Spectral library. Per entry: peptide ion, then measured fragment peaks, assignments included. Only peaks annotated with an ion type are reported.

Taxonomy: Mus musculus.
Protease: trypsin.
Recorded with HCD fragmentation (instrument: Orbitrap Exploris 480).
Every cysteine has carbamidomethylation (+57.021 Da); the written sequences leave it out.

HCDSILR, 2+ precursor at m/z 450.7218
mz: 110.071, int: 1.00 H immonium
mz: 158.091, int: 0.05 y1-NH3+
mz: 175.119, int: 0.23 y1+
mz: 270.102, int: 0.03 a2+
mz: 271.174, int: 0.04 y2-NH3+
mz: 288.202, int: 0.03 y2+
mz: 298.097, int: 0.11 b2+
mz: 382.189, int: 0.02 y6++
mz: 413.121, int: 0.02 b3+
mz: 488.319, int: 0.16 y4+
mz: 595.227, int: 0.03 b5-H2O+
mz: 603.346, int: 0.24 y5+
mz: 726.318, int: 0.02 b6+
mz: 763.377, int: 0.76 y6+
P(correct): 0.98

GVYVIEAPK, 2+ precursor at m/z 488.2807
mz: 129.102, int: 1.00 a2+
mz: 130.086, int: 0.11 y1-NH3+
mz: 136.076, int: 0.89 Y immonium
mz: 147.113, int: 0.10 y1+
mz: 157.097, int: 0.26 b2+
mz: 226.155, int: 0.04 y2-H2O+
mz: 235.144, int: 0.34 internal VY-CO
mz: 244.166, int: 0.31 y2+
mz: 263.139, int: 0.18 internal VY
mz: 314.172, int: 0.04 internal IEA
mz: 315.204, int: 0.18 y3+
mz: 320.161, int: 0.13 b3+
mz: 342.203, int: 0.04 internal VIE
mz: 410.235, int: 0.05 y7++
mz: 426.236, int: 0.05 y4-H2O+
mz: 444.245, int: 0.15 y4+
mz: 479.269, int: 0.04 precursor-H2O++
mz: 557.330, int: 0.64 y5+
mz: 656.398, int: 0.42 y6+
mz: 819.461, int: 0.57 y7+
P(correct): 0.99